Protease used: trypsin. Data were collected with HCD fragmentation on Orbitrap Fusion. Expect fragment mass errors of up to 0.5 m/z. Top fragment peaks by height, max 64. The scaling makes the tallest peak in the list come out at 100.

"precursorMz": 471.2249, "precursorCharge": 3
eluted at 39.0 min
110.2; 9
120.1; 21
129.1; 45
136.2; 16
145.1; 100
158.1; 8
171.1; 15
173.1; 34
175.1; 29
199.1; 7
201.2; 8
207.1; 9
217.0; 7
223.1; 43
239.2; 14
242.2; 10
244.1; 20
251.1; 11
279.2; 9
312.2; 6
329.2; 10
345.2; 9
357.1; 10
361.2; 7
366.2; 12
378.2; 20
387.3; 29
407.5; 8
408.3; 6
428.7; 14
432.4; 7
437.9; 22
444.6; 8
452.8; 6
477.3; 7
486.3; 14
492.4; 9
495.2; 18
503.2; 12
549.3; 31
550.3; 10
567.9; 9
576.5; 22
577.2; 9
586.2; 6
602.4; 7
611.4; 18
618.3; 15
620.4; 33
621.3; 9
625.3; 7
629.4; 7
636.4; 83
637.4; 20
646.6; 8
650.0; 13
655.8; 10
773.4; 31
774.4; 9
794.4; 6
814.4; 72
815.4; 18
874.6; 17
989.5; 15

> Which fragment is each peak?
175.1 → y1
345.2 → y3
492.4 → y4
549.3 → y5
636.4 → y6
773.4 → y7
387.3 → y7^2
874.6 → y8
437.9 → y8^2
989.5 → y9
495.2 → y9^2
620.4 → y11^2
655.8 → y12^2
173.1 → b2
432.4 → b8^2
158.1 → y1-NH3
618.3 → y6-H2O
486.3 → y9-H2O^2
567.9 → y10-H2O^2
242.2 → b3-H2O
145.1 → a2
110.2 → immonium H
120.1 → immonium F
136.2 → immonium Y
550.3 → y5 13C
637.4 → y6 13C
774.4 → y7 13C

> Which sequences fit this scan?
TASYDTHSGFGLR
P(correct): 99%
Could also be: none close

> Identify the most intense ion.
The peak at m/z 145.1 comes from a2, that is, the first 2 residues (TA), charge 1+, minus CO.

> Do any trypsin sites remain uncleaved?
No missed sites.

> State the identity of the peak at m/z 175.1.
m/z 175.1 is assigned as y1, that is, the last residue (R), charge 1+.